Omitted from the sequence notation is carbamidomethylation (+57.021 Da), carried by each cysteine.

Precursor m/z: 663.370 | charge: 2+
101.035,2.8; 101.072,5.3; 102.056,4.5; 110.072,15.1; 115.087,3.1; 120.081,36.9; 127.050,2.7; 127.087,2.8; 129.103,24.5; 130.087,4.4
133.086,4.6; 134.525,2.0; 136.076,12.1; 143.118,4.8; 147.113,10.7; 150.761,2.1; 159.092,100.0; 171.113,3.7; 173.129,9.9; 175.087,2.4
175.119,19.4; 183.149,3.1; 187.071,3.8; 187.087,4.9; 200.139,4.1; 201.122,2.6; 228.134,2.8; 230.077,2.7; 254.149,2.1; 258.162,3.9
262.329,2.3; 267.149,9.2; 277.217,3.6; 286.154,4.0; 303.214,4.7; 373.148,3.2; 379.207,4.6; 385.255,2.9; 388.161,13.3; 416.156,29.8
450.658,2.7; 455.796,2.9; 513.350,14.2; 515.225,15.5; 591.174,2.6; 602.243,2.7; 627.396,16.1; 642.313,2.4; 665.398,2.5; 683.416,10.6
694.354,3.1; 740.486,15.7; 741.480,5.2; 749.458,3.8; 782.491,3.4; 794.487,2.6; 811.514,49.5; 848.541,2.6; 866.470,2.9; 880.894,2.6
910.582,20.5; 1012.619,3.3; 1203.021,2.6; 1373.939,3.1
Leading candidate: [Carbamyl]-GEWVALNPLRK
Certainty: very high, 99%
Calculated mass: 1324.7252 Da
Explained intensity: 60%
Protein match: Complement factor H (CFH, P08603)
Position in protein: 69-79
Measured neutral mass: 1324.725 Da
Residues whose order the peaks leave open: A5-L6, P8-L9
Assignments: 147.113 = y1, 303.214 = y2, 513.350 = y4, 627.396 = y5, 811.514 = y7, 910.582 = y8, 455.796 = y8 2+, 101.035 = b1, 230.077 = b2, 416.156 = b3, 515.225 = b4, 129.103 = y1-H2O, 130.087 = y1-NH3, 794.487 = y7-NH3, 388.161 = a3, 143.118 = int. VA-CO, 171.113 = int. VA, 200.139 = int. LN-CO, 228.134 = int. LN, 258.162 = int. WV-CO, 286.154 = int. WV, 102.056 = immonium E, 159.092 = immonium W

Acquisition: The sample comes from Homo sapiens. Experimental condition: material: lung tissue; clinical group: lung squamous cell carcinoma tumor; method: label-free LC-MS/MS, Q Exactive, basic reversed-phase fractionation; fraction: bRPLC fraction 06. Proteins were subjected to digestion with trypsin. Tandem mass spectra were obtained by HCD.